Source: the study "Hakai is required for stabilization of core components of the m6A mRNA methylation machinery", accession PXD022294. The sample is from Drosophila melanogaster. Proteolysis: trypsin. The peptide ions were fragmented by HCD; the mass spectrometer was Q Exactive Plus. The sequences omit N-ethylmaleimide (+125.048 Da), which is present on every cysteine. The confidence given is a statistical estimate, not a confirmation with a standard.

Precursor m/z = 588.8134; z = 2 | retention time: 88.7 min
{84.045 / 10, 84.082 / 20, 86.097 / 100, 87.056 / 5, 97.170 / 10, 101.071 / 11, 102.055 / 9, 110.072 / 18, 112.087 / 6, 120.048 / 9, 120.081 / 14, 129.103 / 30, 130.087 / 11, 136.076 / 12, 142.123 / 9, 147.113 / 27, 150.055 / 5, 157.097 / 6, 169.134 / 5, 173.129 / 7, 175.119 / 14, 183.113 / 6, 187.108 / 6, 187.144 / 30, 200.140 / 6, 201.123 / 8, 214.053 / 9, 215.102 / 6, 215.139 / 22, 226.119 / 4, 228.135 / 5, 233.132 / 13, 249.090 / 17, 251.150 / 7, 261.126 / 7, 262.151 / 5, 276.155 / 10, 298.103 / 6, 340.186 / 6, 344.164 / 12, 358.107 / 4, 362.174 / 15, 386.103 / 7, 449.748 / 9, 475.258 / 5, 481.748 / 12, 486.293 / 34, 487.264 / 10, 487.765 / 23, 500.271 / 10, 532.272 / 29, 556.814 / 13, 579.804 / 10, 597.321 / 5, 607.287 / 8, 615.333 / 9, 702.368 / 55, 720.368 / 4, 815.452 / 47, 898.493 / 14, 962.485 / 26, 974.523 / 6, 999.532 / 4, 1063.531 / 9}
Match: ITM(ox)ISEPLEK
Match confidence: 0.99
Mods: oxidation on M3
Molecular formula: C51H89N11O18S
Monoisotopic mass: 1175.6108 Da
Precursor mass error: +1.2 ppm
Matched intensity: 73%
Backbone bonds with an ion: 8 of 9
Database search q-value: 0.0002
Organism: Drosophila melanogaster
Precursor neutral mass: 1175.612 Da
Stretches of unproven order: P7-L8
Fragment ions:
m/z 84.05: Imm-E-H2O
m/z 84.08: Imm-K-NH3
m/z 86.10: Imm-L/I
m/z 102.06: Imm-E
m/z 129.10: y1-H2O
m/z 130.09: y1-NH3
m/z 147.11: y1
m/z 173.13: int. IS-CO
m/z 183.11: int. IS-H2O
m/z 187.14: a2
m/z 201.12: int. IS
m/z 215.14: b2
m/z 233.13: int. M(ox)I-CO
m/z 249.09: int. TM(ox)
m/z 261.13: int. M(ox)I
m/z 276.16: y2
m/z 340.19: int. EPL
m/z 344.16: b3-H2O
m/z 362.17: b3
m/z 449.75: y8-CH4SO++
m/z 475.26: b4
m/z 481.75: y8++
m/z 486.29: y4
m/z 500.27: y9-CH4SO++
m/z 532.27: y9++
m/z 556.81: precursor-CH4SO++
m/z 579.80: precursor-H2O++
m/z 597.32: y5-H2O
m/z 615.33: y5
m/z 702.37: y6
m/z 815.45: y7
m/z 898.49: y8-CH4SO
m/z 962.49: y8
m/z 999.53: y9-CH4SO
m/z 1063.53: y9